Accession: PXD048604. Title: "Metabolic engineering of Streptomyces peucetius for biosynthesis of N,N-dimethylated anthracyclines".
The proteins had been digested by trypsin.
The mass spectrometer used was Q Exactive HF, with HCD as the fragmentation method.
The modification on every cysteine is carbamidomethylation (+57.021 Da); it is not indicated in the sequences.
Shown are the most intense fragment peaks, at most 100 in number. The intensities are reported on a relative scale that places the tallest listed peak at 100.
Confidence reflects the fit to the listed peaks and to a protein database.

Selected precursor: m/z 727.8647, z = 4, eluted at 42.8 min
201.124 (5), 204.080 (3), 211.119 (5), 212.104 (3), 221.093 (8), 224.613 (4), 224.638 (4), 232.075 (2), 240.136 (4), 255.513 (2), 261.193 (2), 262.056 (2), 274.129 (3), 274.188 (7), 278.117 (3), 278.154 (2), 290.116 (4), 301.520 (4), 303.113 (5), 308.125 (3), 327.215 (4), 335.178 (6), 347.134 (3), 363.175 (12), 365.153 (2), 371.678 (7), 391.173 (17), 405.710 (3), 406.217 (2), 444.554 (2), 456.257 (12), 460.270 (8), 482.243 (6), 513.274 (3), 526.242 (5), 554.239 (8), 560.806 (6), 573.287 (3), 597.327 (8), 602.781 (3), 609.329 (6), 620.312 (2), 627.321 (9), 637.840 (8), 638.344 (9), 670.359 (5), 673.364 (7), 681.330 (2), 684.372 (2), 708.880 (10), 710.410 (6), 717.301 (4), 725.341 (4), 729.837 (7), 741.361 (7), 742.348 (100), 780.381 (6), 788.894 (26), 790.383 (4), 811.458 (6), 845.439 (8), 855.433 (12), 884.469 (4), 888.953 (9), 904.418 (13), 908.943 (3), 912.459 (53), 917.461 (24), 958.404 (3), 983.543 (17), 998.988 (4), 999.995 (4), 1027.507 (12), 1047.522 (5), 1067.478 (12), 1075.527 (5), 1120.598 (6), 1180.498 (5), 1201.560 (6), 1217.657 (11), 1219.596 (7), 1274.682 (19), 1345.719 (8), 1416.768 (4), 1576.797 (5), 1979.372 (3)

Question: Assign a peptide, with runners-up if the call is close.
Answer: ARVEGNDIGYGSICAAGPHATTLHWVR (confidence 0.99)

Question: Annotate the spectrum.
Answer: 742.348 [b7], 912.459 [b9], 788.894 [y14^2+], 917.461 [y17^2+], 1274.682 [y11], 983.543 [y8], 456.257 [b4], 1027.507 [y19^2+], 855.433 [b8], 1217.657 [y10], 708.880 [y13^2+], 888.953 [y16^2+], 638.344 [y11^2+ iso1], 627.321 [b6], 597.327 [y4], 1345.719 [y12], 460.270 [y3], 221.093 [int(GY)], 637.840 [y11^2+], 845.439 [y15^2+], 673.364 [y12^2+], 274.188 [y2], 371.678 [b7^2+], 560.806 [y9^2+], 811.458 [y6], 1201.560 [b12-H2O], 1120.598 [y9], 780.381 [y14-NH3^2+], 609.329 [y10^2+], 710.410 [y5], 303.113 [int(CAA)], 1075.527 [b10], 1047.522 [a10], 1576.797 [y14], 211.119 [b2-NH3], 201.124 [int(SI)], 1416.768 [y13], 290.116 [int(YGS-H2O)], 327.215 [b3], 278.117 [int(GYG)], 513.274 [b5], 908.943 [y17-NH3^2+], 308.125 [int(YGS)], 204.080 [int(CA-CO)], 232.075 [int(CA)]